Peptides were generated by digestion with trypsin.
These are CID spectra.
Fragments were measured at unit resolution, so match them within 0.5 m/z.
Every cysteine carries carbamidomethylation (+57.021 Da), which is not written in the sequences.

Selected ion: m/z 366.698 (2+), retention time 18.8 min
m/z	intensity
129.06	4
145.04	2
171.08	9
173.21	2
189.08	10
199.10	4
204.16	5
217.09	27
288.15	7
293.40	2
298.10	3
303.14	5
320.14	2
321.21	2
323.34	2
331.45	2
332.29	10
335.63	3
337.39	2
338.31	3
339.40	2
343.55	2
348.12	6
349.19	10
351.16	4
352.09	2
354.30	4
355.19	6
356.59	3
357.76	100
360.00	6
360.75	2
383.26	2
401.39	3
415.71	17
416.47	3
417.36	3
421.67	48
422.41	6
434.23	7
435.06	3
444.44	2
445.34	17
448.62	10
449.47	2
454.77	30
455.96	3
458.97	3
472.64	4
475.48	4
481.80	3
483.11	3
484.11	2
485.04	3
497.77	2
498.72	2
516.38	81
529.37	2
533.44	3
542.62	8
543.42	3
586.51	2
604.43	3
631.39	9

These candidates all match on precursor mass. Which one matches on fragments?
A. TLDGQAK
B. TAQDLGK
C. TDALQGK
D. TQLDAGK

Result: C, TDALQGK. b and y ions that find a matching peak: 2 for A, 7 for B, 10 for C and 5 for D.

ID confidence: 99%
Annotation:
m/z 204.16: y2
m/z 332.29: y3
m/z 445.34: y4
m/z 516.38: y5
m/z 631.39: y6
m/z 217.09: b2
m/z 288.15: b3
m/z 529.37: b5
m/z 199.10: b2-H2O
m/z 383.26: b4-H2O
m/z 189.08: a2
m/z 357.76: precursor-H2O++